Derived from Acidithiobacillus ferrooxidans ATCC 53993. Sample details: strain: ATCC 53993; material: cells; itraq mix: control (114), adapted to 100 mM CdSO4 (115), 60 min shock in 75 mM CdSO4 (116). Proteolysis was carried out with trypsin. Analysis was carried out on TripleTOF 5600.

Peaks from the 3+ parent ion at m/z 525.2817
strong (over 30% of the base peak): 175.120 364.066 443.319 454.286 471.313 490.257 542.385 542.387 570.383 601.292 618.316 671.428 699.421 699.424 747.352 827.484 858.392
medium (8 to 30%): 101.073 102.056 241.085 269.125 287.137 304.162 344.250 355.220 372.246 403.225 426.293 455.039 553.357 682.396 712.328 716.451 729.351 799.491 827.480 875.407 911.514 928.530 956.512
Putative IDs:
1) (itraq4)-RAVVEQEQSVER	99%
Molecular formula: C62[13C]3H112N21[15N]O23
Calculated mass: 1572.8342 Da
Precursor error: -6.9 ppm
Matched intensity: 79%
Bond coverage: 10 of 11
Order taken from the database: R1-A2
What each peak is: 102.056 -> Imm-E, 175.120 -> y1+, 287.137 -> y2-NH3+, 304.162 -> y2+, 344.250 -> a2+, 355.220 -> b2-NH3+, 372.246 -> b2+, 403.225 -> y3+, 443.319 -> a3+, 454.286 -> b3-NH3+, 471.313 -> b3+, 490.257 -> y4+, 542.387 -> a4+, 553.357 -> b4-NH3+, 570.383 -> b4+, 601.292 -> y5-NH3+, 618.316 -> y5+, 671.428 -> a5+, 682.396 -> b5-NH3+, 699.424 -> b5+, 729.351 -> y6-H2O+, 747.352 -> y6+, 799.491 -> a6+, 827.484 -> b6+, 858.392 -> y7-NH3+, 875.407 -> y7+, 928.530 -> a7+, 956.512 -> b7+